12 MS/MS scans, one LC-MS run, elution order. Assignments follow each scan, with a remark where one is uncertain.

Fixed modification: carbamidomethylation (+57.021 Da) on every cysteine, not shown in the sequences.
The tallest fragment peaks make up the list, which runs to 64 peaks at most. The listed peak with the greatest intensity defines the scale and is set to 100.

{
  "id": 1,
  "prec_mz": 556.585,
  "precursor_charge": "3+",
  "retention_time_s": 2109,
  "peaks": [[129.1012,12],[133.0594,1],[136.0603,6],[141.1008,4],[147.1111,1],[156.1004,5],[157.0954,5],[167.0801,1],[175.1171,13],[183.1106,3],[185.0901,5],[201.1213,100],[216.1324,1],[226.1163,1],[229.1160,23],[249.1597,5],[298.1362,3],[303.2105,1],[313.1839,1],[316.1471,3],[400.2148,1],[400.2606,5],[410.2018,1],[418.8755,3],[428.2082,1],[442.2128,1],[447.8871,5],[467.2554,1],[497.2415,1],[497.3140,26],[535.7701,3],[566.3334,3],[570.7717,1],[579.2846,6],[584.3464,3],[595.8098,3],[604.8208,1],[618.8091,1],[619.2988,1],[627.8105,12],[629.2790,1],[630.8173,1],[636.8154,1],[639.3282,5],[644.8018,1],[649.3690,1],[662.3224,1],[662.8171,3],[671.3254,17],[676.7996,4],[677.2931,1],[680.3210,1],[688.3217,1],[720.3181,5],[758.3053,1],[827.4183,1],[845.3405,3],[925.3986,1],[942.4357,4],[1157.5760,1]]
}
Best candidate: DISPSKDNM(+15.99)S(+79.97)PPKR (0.98)
Modified residues: oxidation on M9 and phosphorylation on S10
Interpreted peaks:
201.12  a2
497.31  y4
229.12  b2
671.33  y12-H3PO4++
175.12  y1
627.81  y11-H3PO4++
579.28  y10-H3PO4++
249.16  y4++
157.10  int. SP-CO
400.26  y3
185.09  int. SP
720.32  y12++
676.80  y11++
942.44  y8-H3PO4
316.15  b3
566.33  y5-H3PO4
535.77  y9-H3PO4++
298.14  b3-H2O
313.18  int. PSK
216.13  int. SK
428.21  int. PSKD
827.42  y7-H3PO4
644.80  y11-CH4SO++
303.21  y2
400.21  int. SPSK
167.08  int. SP-H2O

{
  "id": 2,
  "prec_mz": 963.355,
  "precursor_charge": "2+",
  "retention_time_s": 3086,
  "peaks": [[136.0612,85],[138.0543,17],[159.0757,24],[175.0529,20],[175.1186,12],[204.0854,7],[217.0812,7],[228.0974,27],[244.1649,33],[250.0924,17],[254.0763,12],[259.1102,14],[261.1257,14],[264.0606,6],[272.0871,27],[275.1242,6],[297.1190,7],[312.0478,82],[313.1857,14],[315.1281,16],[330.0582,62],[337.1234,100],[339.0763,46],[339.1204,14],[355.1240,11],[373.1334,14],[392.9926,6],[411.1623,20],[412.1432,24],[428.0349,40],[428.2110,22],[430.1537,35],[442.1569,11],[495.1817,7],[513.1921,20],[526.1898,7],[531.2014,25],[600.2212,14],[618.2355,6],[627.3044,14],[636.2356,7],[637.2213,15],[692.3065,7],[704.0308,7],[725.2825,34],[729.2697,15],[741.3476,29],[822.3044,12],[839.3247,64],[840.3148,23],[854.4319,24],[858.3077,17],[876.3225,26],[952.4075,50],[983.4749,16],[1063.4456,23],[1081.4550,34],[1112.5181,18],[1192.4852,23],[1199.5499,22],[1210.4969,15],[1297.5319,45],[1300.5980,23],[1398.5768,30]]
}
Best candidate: SAS(+79.97)SDTSEELNAQDS(+79.97)PK (0.80); SASS(+79.97)DTSEELNAQDS(+79.97)PK (0.15)
The doubt is over which residue is modified.
Species: Rattus norvegicus
Interpreted peaks for the leading candidate:
839.32  y7
952.41  y8
1297.53  y11
430.15  b5-H3PO4
1081.46  y9
725.28  y6
244.16  y2
1398.58  y12
741.35  y7-H3PO4
228.10  b3-H3PO4
876.32  b9-H3PO4
531.20  b6-H3PO4
159.08  b2
854.43  y8-H3PO4
1300.60  y12-H3PO4
1063.45  y9-H2O
1192.49  y10-H2O
428.21  y4-H3PO4
1199.55  y11-H3PO4
411.16  y3
1112.52  y10-H3PO4
315.13  b4-H3PO4
983.47  y9-H3PO4
637.22  y5-NH3
1210.50  y10
313.19  y3-H3PO4
627.30  y6-H3PO4
822.30  y7-NH3
636.24  y5-H2O
526.19  y4
217.08  int. DT
618.24  b7-H3PO4

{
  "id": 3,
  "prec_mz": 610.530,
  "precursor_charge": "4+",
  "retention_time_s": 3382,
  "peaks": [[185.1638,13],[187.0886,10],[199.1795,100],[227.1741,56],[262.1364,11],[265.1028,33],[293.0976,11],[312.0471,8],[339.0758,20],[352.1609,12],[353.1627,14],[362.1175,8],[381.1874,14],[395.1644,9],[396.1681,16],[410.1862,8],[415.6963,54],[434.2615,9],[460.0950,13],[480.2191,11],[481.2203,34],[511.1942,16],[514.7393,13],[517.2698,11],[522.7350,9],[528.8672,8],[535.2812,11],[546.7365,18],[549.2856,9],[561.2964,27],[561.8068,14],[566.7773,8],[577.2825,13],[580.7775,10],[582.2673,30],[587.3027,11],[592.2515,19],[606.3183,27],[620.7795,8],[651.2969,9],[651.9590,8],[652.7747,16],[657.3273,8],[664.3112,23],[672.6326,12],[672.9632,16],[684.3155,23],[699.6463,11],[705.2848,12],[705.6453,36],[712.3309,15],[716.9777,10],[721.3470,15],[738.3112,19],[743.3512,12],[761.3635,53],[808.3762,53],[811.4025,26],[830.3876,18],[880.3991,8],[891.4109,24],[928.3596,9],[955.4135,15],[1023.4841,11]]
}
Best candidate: ILVSSSRPQS(+79.97)PDHM(+15.99)SDASVSSR (0.50); ILVS(+79.97)SSRPQSPDHM(+15.99)SDASVSSR (0.15); ILVSS(+79.97)SRPQSPDHM(+15.99)SDASVSSR (0.10); ILVSSS(+79.97)RPQSPDHM(+15.99)SDASVSSR (0.10)
The doubt is over which residue is modified.
Species: Rattus norvegicus
Interpreted peaks for the leading candidate:
199.18  a2
227.17  b2
808.38  y8
606.32  y6
891.41  y9-CH4SO
738.31  y20+++
546.74  y10++
652.77  y12++
721.35  y7
955.41  y9
514.74  y10-CH4SO++
705.28  y19+++
517.27  y5-H2O
535.28  y5
620.78  y12-CH4SO++

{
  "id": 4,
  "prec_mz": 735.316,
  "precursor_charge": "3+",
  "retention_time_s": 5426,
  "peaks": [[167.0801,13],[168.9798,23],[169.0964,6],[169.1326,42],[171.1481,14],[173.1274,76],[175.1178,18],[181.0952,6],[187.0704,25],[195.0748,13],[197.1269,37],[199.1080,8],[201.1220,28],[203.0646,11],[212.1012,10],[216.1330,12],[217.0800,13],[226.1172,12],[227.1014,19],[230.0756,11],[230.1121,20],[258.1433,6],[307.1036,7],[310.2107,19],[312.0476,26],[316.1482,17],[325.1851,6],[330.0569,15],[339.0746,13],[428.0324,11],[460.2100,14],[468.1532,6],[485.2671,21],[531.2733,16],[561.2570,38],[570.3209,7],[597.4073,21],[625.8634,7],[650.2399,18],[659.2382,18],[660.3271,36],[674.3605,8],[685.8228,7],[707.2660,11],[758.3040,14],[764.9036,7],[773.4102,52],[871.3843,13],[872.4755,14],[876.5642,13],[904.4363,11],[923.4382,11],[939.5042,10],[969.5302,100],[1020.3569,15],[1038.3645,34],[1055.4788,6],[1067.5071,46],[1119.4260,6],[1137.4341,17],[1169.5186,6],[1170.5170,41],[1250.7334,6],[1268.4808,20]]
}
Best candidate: QM(+15.99)GSTEGESDVPVLVTSES(+79.97)R (0.50); QM(+15.99)GSTEGESDVPVLVTS(+79.97)ESR (0.50)
The doubt is over which residue is modified.
Interpreted peaks for the leading candidate:
969.53  y9-H3PO4
173.13  int. VT-CO
773.41  y7-H3PO4
1067.51  y9
169.13  int. VP-CO
561.26  y5-H3PO4
197.13  int. VP
660.33  y6-H3PO4
1038.36  b10
201.12  int. VT
187.07  int. EG
485.27  y9-H3PO4++
310.21  int. PVL
650.24  b6
175.12  y1
659.24  y5
1137.43  b11
1020.36  b10-H2O
872.48  y8-H3PO4
460.21  y4-H3PO4
758.30  y6
871.38  y7
217.08  int. ES
203.06  int. SD
707.27  b7
212.10  b2-CH4SO
1119.43  b11-H2O

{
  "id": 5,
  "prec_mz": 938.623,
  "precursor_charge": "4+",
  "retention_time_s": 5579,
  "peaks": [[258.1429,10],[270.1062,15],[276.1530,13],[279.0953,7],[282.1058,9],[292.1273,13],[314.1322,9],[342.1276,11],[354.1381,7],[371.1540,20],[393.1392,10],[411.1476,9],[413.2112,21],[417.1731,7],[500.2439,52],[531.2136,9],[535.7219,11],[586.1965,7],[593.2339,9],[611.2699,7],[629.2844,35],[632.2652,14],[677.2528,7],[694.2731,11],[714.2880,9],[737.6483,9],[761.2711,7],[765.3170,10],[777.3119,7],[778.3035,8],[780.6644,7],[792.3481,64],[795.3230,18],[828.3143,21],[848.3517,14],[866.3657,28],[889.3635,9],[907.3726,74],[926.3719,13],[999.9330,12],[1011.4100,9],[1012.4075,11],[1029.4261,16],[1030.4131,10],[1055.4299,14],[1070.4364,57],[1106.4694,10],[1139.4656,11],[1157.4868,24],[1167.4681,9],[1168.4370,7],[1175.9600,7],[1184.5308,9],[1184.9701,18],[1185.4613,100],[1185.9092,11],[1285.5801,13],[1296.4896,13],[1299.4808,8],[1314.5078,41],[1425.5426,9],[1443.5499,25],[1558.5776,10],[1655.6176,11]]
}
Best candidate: TPGDFNYAYQKPESTTES(+79.97)PDEEDYDYESHEK (0.45); TPGDFNYAYQKPES(+79.97)TTESPDEEDYDYESHEK (0.25); TPGDFNYAYQKPEST(+79.97)TESPDEEDYDYESHEK (0.15); TPGDFNYAYQKPESTT(+79.97)ESPDEEDYDYESHEK (0.15)
The doubt is over which residue is modified.
Species: Rattus norvegicus
Interpreted peaks for the leading candidate:
1185.46  y9
907.37  y7
792.35  y6
1070.44  y8
500.24  y4
1314.51  y10
629.28  y5
866.37  b8
1443.55  y11
1157.49  b10
413.21  y3
828.31  y13++
371.15  b4
1184.97  y20-H3PO4++
795.32  b7
1029.43  b9
270.11  int. PGD
848.35  b8-H2O
632.27  b6
292.13  int. YQ
1296.49  y10-H2O
1285.58  b11
276.15  y2
999.93  b18-H3PO4++
1655.62  y13
1012.41  b9-NH3
535.72  y8++
342.13  int. PDE
1139.47  b10-H2O
258.14  y2-H2O
1558.58  y12
889.36  y7-H2O
314.13  int. PES
1425.54  y11-H2O
593.23  y9++
1011.41  b9-H2O
531.21  int. PGDFN
778.30  b7-NH3
1168.44  y9-NH3
586.20  int. PDEED
279.10  int. DY
417.17  int. PGDF
611.27  y5-H2O
354.14  int. ESH
777.31  b7-H2O

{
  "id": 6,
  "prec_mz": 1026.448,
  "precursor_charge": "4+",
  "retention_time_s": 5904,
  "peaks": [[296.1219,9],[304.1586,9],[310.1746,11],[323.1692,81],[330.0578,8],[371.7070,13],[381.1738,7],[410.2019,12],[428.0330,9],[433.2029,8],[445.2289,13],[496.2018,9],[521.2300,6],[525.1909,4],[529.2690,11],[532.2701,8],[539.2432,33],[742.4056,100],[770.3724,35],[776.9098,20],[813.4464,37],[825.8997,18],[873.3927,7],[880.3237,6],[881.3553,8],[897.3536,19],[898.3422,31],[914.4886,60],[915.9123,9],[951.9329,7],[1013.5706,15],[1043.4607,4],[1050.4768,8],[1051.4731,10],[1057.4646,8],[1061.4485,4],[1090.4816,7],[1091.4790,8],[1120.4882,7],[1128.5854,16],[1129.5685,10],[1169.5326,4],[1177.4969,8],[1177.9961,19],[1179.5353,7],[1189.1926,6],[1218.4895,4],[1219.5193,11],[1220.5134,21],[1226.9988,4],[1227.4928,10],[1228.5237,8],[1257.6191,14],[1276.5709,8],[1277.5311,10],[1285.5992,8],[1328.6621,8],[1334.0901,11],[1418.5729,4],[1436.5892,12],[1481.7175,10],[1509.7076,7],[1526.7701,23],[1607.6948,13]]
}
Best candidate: ESPPQPPADDGSEEPGSETSDAKST(+79.97)PTAEDVTAPLVEER (0.25); ESPPQPPADDGSEEPGSETS(+79.97)DAKSTPTAEDVTAPLVEER (0.20); ESPPQPPADDGSEEPGS(+79.97)ETSDAKSTPTAEDVTAPLVEER (0.15); ESPPQPPADDGSEEPGSETSDAKS(+79.97)TPTAEDVTAPLVEER (0.15)
The doubt is over which residue is modified.
Interpreted peaks for the leading candidate:
742.41  y6
323.17  int. PPQ
914.49  y8
813.45  y7
539.24  b5
1526.77  y14
1128.59  y10
1013.57  y9
1257.62  y11
371.71  y6++
1436.59  b14
410.20  int. SPPQ
1334.09  y25++
296.12  b3-H2O
496.20  int. PPADD
304.16  y2
1276.57  y24-H2O++
532.27  y4
1091.48  b11
1328.66  y12
1285.60  y24++
433.20  y3
381.17  int. PPAD
521.23  b5-H2O
1418.57  b14-H2O

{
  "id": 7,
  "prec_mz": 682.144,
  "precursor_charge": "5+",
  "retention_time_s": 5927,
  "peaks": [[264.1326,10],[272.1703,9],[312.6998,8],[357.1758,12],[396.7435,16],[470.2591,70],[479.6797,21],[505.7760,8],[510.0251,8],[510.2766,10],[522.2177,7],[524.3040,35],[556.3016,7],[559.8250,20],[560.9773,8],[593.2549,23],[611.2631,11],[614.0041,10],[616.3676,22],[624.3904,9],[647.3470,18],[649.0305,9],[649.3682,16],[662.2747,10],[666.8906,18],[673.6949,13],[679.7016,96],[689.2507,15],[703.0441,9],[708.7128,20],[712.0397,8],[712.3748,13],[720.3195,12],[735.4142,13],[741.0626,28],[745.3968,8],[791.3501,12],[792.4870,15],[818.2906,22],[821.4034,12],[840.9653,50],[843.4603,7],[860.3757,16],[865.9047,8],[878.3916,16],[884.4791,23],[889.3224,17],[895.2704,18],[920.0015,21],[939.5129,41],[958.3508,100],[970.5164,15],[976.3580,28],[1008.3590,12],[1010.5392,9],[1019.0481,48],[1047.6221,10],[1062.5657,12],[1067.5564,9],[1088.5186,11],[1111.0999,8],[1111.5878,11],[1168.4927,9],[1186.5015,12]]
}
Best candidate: T(+79.97)PSPPEEASPLPSPTASPNHTLAPASPAPVRPR (0.55); TPS(+79.97)PPEEASPLPSPTASPNHTLAPASPAPVRPR (0.40)
The doubt is over which residue is modified.
Interpreted peaks for the leading candidate:
958.35  b9-H2O
679.70  y20+++
840.97  y16++
1019.05  y20++
524.30  y10++
976.36  b9
741.06  y22+++
884.48  y17++
818.29  b7
616.37  y12++
920.00  y18++
559.83  y11++
708.71  y21+++
647.35  y19+++
666.89  y13++
889.32  b8
878.39  b9-H3PO4
396.74  y7++
792.49  y7
970.52  y19++
689.25  b6
735.41  y14++
1062.57  y21++
1186.50  b11
791.35  b8-H3PO4
720.32  b7-H3PO4
357.18  int. SPTA
611.26  int. PPEEAS
1088.52  b11-H3PO4
1010.54  y20-NH3++
272.17  y2
624.39  y5
1168.49  b11-H2O
1111.10  y22++
560.98  y16+++
312.70  y5++

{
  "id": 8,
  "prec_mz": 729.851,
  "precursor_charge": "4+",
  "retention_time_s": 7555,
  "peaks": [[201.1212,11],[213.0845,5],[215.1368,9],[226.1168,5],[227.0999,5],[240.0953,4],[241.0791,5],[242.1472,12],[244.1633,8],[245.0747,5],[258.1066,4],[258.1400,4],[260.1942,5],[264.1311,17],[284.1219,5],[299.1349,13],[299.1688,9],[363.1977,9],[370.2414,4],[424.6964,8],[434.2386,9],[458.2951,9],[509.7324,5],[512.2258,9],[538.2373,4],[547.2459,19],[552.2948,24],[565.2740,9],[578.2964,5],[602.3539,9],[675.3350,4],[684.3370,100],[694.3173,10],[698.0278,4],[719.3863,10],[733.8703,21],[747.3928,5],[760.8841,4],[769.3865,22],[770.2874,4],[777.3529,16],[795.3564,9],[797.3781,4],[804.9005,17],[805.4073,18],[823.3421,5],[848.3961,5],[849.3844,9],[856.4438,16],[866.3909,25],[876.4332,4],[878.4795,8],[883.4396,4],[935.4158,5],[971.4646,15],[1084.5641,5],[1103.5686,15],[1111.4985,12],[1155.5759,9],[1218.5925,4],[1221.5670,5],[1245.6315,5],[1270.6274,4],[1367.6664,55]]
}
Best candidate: S(+79.97)PPVAMETASTGVAAVPDALDHSSSPTLK (0.95)
Modified residues: phosphorylation on S1
Species: Rattus norvegicus
Interpreted peaks:
684.34  y13++
1367.67  y13
866.39  b9-H3PO4
769.39  y15++
733.87  y14++
805.41  y16++ isotope
264.13  b3-H3PO4
804.90  y16++
856.44  y8
971.46  y9
1111.50  b12-H3PO4
242.15  int. VAA
694.32  b7-H3PO4
719.39  y7
1155.58  y11
795.36  b8-H3PO4
565.27  b6-H3PO4
458.30  y4
363.20  b4-H3PO4
434.24  b5-H3PO4
299.17  int. GVAA
512.23  int. PDALD
215.14  int. TL
284.12  int. PDA
260.19  y2
213.08  int. PD
578.30  y11++
1084.56  y10
1270.63  y12
675.34  y21+++
760.88  y15-NH3++
258.14  int. TGV

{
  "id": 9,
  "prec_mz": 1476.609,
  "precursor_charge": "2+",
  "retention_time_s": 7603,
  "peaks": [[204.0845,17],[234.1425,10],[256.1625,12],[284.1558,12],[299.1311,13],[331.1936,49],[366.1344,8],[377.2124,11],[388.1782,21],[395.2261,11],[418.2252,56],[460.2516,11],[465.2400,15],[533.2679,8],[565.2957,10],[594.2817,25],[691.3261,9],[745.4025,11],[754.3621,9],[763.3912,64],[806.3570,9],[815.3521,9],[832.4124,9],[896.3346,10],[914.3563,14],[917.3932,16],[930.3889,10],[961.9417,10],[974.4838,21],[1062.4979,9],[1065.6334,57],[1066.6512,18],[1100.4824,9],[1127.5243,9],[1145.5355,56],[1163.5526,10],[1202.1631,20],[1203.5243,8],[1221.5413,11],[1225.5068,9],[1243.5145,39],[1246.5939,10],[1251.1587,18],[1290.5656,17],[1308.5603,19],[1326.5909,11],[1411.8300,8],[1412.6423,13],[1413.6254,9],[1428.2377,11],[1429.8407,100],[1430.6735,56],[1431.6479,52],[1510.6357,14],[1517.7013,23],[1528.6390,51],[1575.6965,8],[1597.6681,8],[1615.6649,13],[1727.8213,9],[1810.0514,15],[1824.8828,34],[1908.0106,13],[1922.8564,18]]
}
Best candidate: GYSYFTGSS(+79.97)PPLSPSTPSES(+79.97)PTFSPSK (0.35); GYS(+79.97)YFTGSSPPLSPSTPSES(+79.97)PTFSPSK (0.30); GYSYFTGS(+79.97)SPPLSPSTPSES(+79.97)PTFSPSK (0.10); GYSYFT(+79.97)GSSPPLSPSTPSES(+79.97)PTFSPSK (0.10)
The doubt is over which residue is modified.
Species: Rattus norvegicus
Interpreted peaks for the leading candidate:
763.39  y7
418.23  y4
1430.67  y14-H3PO4
1145.54  y11-H3PO4
1528.64  y14
331.19  y3
1243.51  y11
1824.88  y18-H3PO4
1517.70  y15-H3PO4
1922.86  y18
1510.64  y14-H2O
1615.66  y15
395.23  int. PPLS
1326.59  b13-H3PO4
930.39  y8
565.30  y5
1246.59  y12-H3PO4
961.94  y18++
234.14  y2
1225.51  y11-H2O
832.41  y8-H3PO4
1727.82  y17-H3PO4
1597.67  y15-H2O

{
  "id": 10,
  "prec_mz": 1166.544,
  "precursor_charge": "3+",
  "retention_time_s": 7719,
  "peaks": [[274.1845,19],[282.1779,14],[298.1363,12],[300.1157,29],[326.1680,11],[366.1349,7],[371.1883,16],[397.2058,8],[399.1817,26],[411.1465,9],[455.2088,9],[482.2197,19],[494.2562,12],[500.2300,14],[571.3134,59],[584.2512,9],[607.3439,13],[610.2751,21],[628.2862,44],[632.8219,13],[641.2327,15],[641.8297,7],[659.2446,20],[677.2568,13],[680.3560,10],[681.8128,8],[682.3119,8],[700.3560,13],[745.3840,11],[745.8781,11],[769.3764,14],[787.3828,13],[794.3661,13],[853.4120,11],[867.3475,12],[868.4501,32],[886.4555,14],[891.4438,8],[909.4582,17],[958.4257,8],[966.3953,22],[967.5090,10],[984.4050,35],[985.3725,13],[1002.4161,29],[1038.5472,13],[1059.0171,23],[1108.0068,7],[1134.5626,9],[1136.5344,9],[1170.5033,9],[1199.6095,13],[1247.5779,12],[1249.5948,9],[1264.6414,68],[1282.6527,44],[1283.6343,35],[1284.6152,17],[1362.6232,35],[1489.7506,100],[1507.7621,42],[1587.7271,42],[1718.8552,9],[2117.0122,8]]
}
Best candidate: EESTETPDIPAIPSDVTQPQPEAVVS(+79.97)EPAEVR (0.90)
Modified residues: phosphorylation on S26
Species: Rattus norvegicus
Interpreted peaks:
1489.75  y14-H3PO4
1264.64  y12-H3PO4
571.31  y5
628.29  int. PSDVTQ
1587.73  y14
1362.62  y12
984.41  b9-H2O
868.45  y8-H3PO4
300.12  int. PSD
1002.42  b9
399.18  int. PSDV
1059.02  y20-H3PO4++
659.24  b6-H2O
274.18  y2
909.46  y17-H3PO4++
769.38  y7-H3PO4
282.18  int. IPA
500.23  int. PSDVT
700.36  y6
677.26  b6
794.37  y14++
632.82  y12-H3PO4++
1038.55  y10-H3PO4
1199.61  y23-H3PO4++
494.26  int. PDIPA
298.14  int. PEA
867.35  y7
326.17  int. PDI
745.38  y14-H3PO4++
967.51  y9-H3PO4
1718.86  y16-H3PO4
1170.50  b11
397.21  int. DIPA
2117.01  y20-H3PO4
682.31  y12++ isotope
681.81  y12++
1108.01  y20++

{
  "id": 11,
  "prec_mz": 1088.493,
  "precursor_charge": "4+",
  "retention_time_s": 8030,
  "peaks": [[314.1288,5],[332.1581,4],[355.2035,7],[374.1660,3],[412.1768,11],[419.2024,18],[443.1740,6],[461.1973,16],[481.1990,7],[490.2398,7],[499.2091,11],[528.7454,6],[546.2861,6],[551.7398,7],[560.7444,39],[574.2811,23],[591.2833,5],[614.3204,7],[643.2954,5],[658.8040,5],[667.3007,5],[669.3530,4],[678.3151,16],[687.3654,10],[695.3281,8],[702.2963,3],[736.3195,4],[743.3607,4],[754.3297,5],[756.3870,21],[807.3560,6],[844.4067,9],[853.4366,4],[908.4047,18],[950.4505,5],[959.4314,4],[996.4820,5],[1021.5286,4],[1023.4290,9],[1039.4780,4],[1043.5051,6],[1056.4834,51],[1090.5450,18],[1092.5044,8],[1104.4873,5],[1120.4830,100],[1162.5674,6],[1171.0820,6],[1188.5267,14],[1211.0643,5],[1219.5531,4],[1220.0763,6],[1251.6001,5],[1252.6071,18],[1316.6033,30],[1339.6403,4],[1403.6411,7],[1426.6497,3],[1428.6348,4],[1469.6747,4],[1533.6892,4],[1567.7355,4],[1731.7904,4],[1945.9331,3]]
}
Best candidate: SPFEIIS(+79.97)PPAS(+79.97)PPEMTGQRVPSAPGQESPVPDTESTAPM(+15.99)R (0.85); SPFEIIS(+79.97)PPASPPEMT(+79.97)GQRVPSAPGQESPVPDTESTAPM(+15.99)R (0.05)
The doubt is over which residue is modified.
Modified residues: phosphorylation on S7, phosphorylation on S11 and oxidation on M39
Interpreted peaks for the leading candidate:
1120.48  y10
1056.48  y10-CH4SO
560.74  y10++
1316.60  y12
574.28  b5
756.39  b7-H3PO4
1252.61  y12-CH4SO
908.40  y8
419.20  y3
461.20  b4
678.32  y6
1188.53  b11-H3PO4
412.18  int. PGQE
499.21  int. PGQES
687.37  b6
844.41  y8-CH4SO
1023.43  y9
1092.50  b20-H3PO4++
490.24  y4
1403.64  y13
614.32  y6-CH4SO
551.74  y10-H2O++
355.20  y3-CH4SO
528.75  y10-CH4SO++
443.17  int. PDTE
546.29  a5
807.36  y7
591.28  y5
658.80  y12++
314.13  int. ESP
1219.55  y11
853.44  b8-H3PO4
1339.64  y13-CH4SO
669.35  b6-H2O
1021.53  b10-H3PO4
959.43  y9-CH4SO
743.36  y7-CH4SO
332.16  b3
374.17  int. PFE

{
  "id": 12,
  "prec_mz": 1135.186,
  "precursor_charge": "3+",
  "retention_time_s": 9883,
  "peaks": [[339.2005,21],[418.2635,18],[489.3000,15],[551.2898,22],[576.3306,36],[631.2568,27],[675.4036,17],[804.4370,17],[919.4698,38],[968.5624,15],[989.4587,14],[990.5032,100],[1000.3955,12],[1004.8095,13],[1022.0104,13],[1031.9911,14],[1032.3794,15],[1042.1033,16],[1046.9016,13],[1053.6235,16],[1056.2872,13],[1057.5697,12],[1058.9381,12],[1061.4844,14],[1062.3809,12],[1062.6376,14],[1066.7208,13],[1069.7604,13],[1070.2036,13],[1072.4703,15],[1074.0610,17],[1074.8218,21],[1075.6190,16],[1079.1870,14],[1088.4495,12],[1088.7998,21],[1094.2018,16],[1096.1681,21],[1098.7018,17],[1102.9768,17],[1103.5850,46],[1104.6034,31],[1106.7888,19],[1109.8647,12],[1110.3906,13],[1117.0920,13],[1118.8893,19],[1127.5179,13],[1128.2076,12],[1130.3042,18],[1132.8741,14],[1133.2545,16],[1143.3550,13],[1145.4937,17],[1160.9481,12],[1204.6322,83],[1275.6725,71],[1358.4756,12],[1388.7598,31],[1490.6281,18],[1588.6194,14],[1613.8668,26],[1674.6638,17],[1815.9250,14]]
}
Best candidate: HLSNVSS(+79.97)TGS(+79.97)IDMVDSPQLATLADEVSASLAK (0.15); HLSNVS(+79.97)STGS(+79.97)IDMVDSPQLATLADEVSASLAK (0.15); HLSNVS(+79.97)S(+79.97)TGSIDMVDSPQLATLADEVSASLAK (0.10); HLS(+79.97)NVSSTGS(+79.97)IDMVDSPQLATLADEVSASLAK (0.10)
The doubt is over which residue is modified.
Interpreted peaks for the leading candidate:
990.50  y10
1204.63  y12
1275.67  y13
1103.59  y11
919.47  y9
576.33  y6
1388.76  y14
1613.87  y16
551.29  b5
339.20  int. PQL
418.26  y4
1490.63  b14-H3PO4
675.40  y7
804.44  y8
1145.49  b11-H3PO4
489.30  y5
1588.62  b14
1815.93  y18

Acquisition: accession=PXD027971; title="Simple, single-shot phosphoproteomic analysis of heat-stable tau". Species in the dataset: Macaca mulatta and Rattus norvegicus. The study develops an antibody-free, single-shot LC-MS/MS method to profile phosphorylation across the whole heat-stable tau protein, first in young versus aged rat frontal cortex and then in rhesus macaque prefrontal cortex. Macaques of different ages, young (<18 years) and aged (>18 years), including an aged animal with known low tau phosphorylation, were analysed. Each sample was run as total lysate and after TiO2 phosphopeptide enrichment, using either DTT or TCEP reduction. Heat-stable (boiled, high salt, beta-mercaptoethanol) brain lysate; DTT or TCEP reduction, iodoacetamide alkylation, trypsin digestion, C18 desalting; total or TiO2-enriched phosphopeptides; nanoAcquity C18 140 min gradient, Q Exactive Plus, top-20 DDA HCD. The sample was digested using trypsin.